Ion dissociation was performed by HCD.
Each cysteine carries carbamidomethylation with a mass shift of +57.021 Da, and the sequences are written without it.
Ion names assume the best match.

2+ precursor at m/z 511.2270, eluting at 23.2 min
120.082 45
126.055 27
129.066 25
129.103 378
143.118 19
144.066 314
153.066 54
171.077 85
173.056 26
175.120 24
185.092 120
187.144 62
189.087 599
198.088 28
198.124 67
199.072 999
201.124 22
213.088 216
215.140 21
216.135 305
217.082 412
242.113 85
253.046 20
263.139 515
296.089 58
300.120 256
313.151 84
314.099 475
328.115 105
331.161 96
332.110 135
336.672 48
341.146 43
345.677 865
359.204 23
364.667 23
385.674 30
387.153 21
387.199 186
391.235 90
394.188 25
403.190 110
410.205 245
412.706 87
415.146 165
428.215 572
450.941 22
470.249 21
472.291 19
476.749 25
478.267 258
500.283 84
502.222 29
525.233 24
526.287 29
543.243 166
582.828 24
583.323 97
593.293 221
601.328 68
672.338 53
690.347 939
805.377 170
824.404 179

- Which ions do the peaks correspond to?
  y2 +PF = 263.139; y3 +K = 391.235; y4 +S = 478.267; y5 +D = 593.293; y6 +P = 690.347; y6++ = 345.677; y7 +D = 805.377; y7++ = 403.190; b2 +DT = 217.082; b3 +D = 332.110; y6-H2O = 672.338; y6-H2O++ = 336.672; y7-H2O++ = 394.188; b2-H2O = 199.072; b3-H2O = 314.099; a2 = 189.087; parent-H2O++ = 502.222; internal-DP-CO = 185.092; internal-SK-H2O = 198.124; internal-DP = 213.088; internal-SK = 216.135; internal-PDS = 300.120; internal-DSK-H2O = 313.151; internal-DPD = 328.115; internal-DSK = 331.161; internal-DPDS = 415.146; internal-PDSK = 428.215; imm(F) = 120.082

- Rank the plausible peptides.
  DTDPDSKPF
Conf.: very high, 99%
Other possibilities: none in contention

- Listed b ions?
  b2 and b3.

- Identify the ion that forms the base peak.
  The peak at m/z 199.072 belongs to b2-H2O, i.e. the first 2 residues (DT), charge 1+ after loss of water.